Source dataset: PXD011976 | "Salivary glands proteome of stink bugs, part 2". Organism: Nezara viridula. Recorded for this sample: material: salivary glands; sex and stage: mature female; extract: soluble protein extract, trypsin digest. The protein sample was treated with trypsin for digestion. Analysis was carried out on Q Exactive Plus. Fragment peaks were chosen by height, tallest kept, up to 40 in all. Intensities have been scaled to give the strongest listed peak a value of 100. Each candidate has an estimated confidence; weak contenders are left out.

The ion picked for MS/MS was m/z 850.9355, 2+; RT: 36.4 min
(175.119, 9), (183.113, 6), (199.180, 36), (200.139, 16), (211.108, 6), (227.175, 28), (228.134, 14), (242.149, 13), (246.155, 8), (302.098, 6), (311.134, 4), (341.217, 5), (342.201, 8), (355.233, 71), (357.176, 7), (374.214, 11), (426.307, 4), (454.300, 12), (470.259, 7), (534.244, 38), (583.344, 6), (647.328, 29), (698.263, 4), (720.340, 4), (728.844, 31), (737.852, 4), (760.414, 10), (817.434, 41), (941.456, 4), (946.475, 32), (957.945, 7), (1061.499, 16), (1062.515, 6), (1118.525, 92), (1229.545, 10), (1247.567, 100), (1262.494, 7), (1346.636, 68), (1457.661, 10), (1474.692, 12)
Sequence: LLQVEGDEGLLC(+57.02)QAR - 0.99
PTMs: carbamidomethylation on C12; Formula: C71H121N21O25S; Calculated monoisotopic mass: 1699.8563 Da; Precursor error: +0.1 ppm; From protein: Protein transport protein Sec31A (NEZAVI_LOCUS9602, A0A9P0HEH4); Taxon: Nezara viridula; Precursor neutral mass: 1699.856 Da; Order taken from the database: none
Peaks accounted for:
- 175.12: y1
- 199.18: a2
- 200.14: int QV-CO
- 227.18: b2
- 228.13: int QV
- 242.15: int LQ
- 246.16: y2
- 302.10: int EGD
- 341.22: int LQV
- 355.23: b3
- 357.18: int QVE
- 374.21: y3
- 426.31: a4
- 454.30: b4
- 470.26: int LQVE
- 534.24: y4
- 583.34: b5
- 647.33: y5
- 728.84: y13-H2O 2+
- 737.85: y13 2+
- 760.41: y6
- 817.43: y7
- 941.46: b9
- 946.48: y8
- 1061.50: y9
- 1118.53: y10
- 1229.55: y11-H2O
- 1247.57: y11
- 1346.64: y12
- 1457.66: y13-NH3
- 1474.69: y13